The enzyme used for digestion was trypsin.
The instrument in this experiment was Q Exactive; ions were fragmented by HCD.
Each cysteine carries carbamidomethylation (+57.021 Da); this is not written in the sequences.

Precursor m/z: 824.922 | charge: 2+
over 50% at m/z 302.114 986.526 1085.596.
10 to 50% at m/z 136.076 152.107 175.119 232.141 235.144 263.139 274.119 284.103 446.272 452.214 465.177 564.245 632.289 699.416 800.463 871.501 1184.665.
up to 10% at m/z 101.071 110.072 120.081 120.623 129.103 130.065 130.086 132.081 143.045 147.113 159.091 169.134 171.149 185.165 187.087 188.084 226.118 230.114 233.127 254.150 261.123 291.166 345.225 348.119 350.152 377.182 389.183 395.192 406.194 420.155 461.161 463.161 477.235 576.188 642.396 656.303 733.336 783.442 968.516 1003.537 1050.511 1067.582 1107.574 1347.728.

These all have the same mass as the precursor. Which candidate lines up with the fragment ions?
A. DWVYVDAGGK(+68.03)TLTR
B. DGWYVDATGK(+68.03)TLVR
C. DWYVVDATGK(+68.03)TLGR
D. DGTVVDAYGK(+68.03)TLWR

Option: C; peptide: DWYVVDATGK(+68.03)TLGR. In terms of matched b and y ions, the counts are 8 for A, 1 for B, 15 for C and 1 for D.

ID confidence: 0.99
Matched peaks:
mz,ion
136.076,Y immonium
159.091,W immonium
175.119,y1+
230.114,ATG internal
232.141,y2+
235.144,YV-CO internal
254.150,GK(+68.03) internal
263.139,YV internal
274.119,a2+
284.103,b2-H2O+
302.114,b2+
345.225,y3+
350.152,WY internal
446.272,y4+
465.177,b3+
477.235,YVVD internal
564.245,b4+
642.396,y5+
699.416,y6+
783.442,y7-NH3+
800.463,y7+
871.501,y8+
968.516,y9-H2O+
986.526,y9+
1067.582,y10-H2O+
1085.596,y10+
1184.665,y11+
1347.728,y12+